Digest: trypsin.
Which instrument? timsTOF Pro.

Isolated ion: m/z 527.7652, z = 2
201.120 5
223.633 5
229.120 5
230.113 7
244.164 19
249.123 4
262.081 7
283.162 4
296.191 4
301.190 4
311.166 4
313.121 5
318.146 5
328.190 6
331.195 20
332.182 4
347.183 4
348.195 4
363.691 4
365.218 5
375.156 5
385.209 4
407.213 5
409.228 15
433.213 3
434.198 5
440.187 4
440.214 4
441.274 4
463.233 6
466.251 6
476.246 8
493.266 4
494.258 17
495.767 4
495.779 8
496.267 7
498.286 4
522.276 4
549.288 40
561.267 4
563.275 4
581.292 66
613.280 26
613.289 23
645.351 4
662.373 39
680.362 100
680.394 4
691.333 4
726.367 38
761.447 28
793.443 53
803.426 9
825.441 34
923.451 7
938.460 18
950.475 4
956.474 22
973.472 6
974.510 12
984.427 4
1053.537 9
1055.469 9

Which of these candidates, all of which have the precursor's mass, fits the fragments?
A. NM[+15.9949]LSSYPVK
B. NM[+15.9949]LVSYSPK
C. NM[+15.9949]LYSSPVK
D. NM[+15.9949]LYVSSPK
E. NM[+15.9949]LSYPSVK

B fits best.

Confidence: 99%
Assignments: y6 (680.362), y5 (581.292), y7 (793.443), y3 (331.195), y2 (244.164), y4 (494.258), y4-H2O (476.246), y8-NH3 (923.451), b2 (262.081), precursor-CH4SO 2+ (495.767), y5-H2O (563.275), b5 (561.267)
Apparently also in the isolation window: DIVLGM[+15.9949]PHR [z=2] - y3 (409.228), b5 (498.286), y5 (613.289), y6 (726.367), y7 (825.441)